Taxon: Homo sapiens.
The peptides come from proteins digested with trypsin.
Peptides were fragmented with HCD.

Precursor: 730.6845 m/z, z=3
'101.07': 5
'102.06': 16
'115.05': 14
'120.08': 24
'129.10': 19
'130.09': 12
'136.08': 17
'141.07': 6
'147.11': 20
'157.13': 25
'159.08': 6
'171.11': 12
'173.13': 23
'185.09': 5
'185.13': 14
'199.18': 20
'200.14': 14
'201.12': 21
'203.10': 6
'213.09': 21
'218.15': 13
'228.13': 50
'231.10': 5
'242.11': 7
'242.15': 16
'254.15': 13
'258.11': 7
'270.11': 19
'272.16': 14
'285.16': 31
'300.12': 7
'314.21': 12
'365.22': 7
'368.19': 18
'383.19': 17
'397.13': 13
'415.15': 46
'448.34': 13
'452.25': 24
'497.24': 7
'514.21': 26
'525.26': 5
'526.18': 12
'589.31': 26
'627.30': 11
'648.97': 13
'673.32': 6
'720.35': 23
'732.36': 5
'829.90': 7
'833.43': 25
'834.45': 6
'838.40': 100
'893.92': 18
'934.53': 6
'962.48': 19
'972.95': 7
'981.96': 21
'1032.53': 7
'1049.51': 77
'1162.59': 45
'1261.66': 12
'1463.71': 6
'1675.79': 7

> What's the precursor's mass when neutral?
Multiplying (m/z − 1.00728) by 3 gives a neutral mass of 2189.032 Da.

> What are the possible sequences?
(+43.01)-AIGTEPDSDVLSEIMHSFAK
Reliability: 99%

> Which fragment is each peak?
m/z 102.06: imm. E
m/z 115.05: b1+
m/z 120.08: imm. F
m/z 129.10: y1-H2O+
m/z 130.09: y1-NH3+
m/z 141.07: int. GT-H2O
m/z 147.11: y1+
m/z 159.08: int. GT
m/z 171.11: int. IG
m/z 185.09: int. PD-CO
m/z 200.14: a2+
m/z 201.12: y2-NH3+
m/z 203.10: int. TE-CO
m/z 213.09: int. PD
m/z 218.15: y2+
m/z 228.13: b2+
m/z 231.10: int. TE
m/z 254.15: int. IGT-H2O
m/z 272.16: int. IGT
m/z 285.16: b3+
m/z 300.12: int. PDS
m/z 365.22: y3+
m/z 368.19: b4-H2O+
m/z 415.15: int. PDSD
m/z 452.25: y4+
m/z 497.24: b5-H2O+
m/z 514.21: int. PDSDV
m/z 525.26: y9++
m/z 589.31: y5+
m/z 627.30: int. PDSDVL
m/z 720.35: y6+
m/z 732.36: y13++
m/z 833.43: y7+
m/z 838.40: y15++
m/z 893.92: y16-H2O++
m/z 962.48: y8+
m/z 972.95: y18-H2O++
m/z 981.96: y18++
m/z 1049.51: y9+
m/z 1162.59: y10+
m/z 1261.66: y11+
m/z 1463.71: y13+
m/z 1675.79: y15+

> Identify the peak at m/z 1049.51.
That's y9+ at m/z 1049.51, in other words the last 9 residues (SEIMHSFAK), charge 1+.

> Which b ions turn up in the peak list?
b1, b2 and b3.

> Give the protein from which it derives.
Importin-5 (IPO5, O00410), residues 756 to 775.

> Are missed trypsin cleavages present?
Count: 0.